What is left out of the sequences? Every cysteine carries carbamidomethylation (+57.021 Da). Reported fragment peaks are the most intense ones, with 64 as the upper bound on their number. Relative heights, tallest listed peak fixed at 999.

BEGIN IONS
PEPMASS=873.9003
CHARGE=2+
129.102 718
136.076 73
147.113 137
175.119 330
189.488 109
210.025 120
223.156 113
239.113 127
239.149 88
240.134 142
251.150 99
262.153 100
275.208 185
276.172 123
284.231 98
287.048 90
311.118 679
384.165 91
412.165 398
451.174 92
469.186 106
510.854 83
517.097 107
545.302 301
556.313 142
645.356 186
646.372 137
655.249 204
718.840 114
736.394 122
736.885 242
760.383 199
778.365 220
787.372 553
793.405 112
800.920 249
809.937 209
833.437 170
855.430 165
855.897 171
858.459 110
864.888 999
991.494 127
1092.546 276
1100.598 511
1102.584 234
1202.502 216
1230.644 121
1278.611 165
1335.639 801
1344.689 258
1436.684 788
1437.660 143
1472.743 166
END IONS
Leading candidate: [+42.0106]-MHTGGETSACKPSSVR, probability 99%
PTMs: acetylation on the N-terminus | Chemical formula: C69H115N23O26S2 | Monoisotopic mass: 1745.7825 Da | Precursor error: +2.0 ppm | Bond coverage: 9 of 15 | From protein: Dual specificity tyrosine-phosphorylation-regulated kinase 1A (Dyrk1a, Q61214) | Protein positions: 1-16 | Stretches of unproven order: G5-E6, S8-A9, C10-K11, P12-V15
Fragment ions: {"864.89": "precursor-H2O^2", "1335.64": "y13", "1436.68": "y14", "311.12": "b2", "787.37": "y15^2", "412.17": "b3", "175.12": "y1", "545.30": "y5", "1092.55": "y10", "778.37": "y15-H2O^2", "1202.50": "b11", "655.25": "b6", "833.44": "y7", "1278.61": "y12", "239.11": "internal HT", "991.49": "y9", "718.84": "y14^2", "469.19": "b4", "451.17": "b4-H2O", "384.17": "a3"}

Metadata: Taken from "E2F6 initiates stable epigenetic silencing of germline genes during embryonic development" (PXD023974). The material is from Mus musculus. These spectra were measured on Q Exactive Plus.